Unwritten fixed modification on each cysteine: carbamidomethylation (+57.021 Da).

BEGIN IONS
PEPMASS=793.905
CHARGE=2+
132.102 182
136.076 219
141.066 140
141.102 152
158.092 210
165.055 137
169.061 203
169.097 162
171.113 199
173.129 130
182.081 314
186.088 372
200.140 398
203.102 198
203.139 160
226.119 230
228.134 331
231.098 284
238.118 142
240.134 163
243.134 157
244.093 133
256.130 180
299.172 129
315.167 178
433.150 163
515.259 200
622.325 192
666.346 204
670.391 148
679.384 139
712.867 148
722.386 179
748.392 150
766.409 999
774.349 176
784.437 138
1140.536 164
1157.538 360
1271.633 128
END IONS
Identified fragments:
* 132.102 = y1 +L
* 203.139 = y2 +A
* 200.140 = b2 +AK
* 315.167 = b3 +D
* 670.391 = b6 +KNL
* 784.437 = b7 +N
* 1157.538 = b10 +EDE
* 299.172 = y3-H2O
* 766.409 = b7-H2O
* 1140.536 = b10-NH3
Top hit: AKDKNLNEDELNAL, 0.99
Modified residues: none
Intensity explained: 33%
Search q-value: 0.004
From protein: MICOS complex subunit MIC60-1 (immt-1, Q22505)
Taxon: Caenorhabditis elegans
Precursor neutral mass: 1585.795 Da
Order not fixed by the main ion series: A1-K2, K4-L6, E8-E10, L11-N12

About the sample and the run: Organism: Caenorhabditis elegans. Conditions of this sample: strain: syp-4::ha(ie29); gfp::cosa-1(meIs8); genotype: HA-tagged SYP-4, GFP-tagged COSA-1; material: meiotic nuclei from germline; time: young adult (48 hours after L1); medium: peptone-enriched nematode growth medium with E. coli OP50; treatment: bait: anti-HA antibody (SYP-4::HA); extract: anti-HA immunoprecipitation, in-gel digestion. Protein cleavage by chymotrypsin.